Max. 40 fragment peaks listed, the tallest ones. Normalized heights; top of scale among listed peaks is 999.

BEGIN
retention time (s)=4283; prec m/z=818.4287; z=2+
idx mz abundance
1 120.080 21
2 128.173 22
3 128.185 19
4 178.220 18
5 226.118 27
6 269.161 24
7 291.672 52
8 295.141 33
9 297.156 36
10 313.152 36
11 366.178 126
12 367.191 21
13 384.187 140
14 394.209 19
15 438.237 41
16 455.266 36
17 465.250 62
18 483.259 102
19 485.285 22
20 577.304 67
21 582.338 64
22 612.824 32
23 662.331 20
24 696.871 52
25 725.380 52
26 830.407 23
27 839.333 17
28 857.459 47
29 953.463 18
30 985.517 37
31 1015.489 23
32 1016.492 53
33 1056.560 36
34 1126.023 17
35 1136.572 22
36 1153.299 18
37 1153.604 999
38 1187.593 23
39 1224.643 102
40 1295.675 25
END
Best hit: VSGPAAPAQSYTALFR (99%)
Elemental formula: C74H114N20O22 | Precursor error: +0.7 ppm | Intensity explained: 75% | Bonds covered: 8 of 15 | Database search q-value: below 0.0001 | Neutral mass: 1634.843 Da
Fragment ions:
mz,ion
120.080,F immonium
226.118,b3-H2O
297.156,int PAQ
313.152,int SGPA
384.187,int PAQS
394.209,b5-H2O
455.266,a6
465.250,b6-H2O
483.259,b6
577.304,y10^2+
612.824,y11^2+
696.871,y13^2+
725.380,y14^2+
857.459,y7
985.517,y8
1056.560,y9
1136.572,y10-NH3
1153.604,y10
1224.643,y11
1295.675,y12

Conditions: Peptides were generated by digestion with trypsin. Instrument: Orbitrap Fusion Lumos (fragmentation by HCD).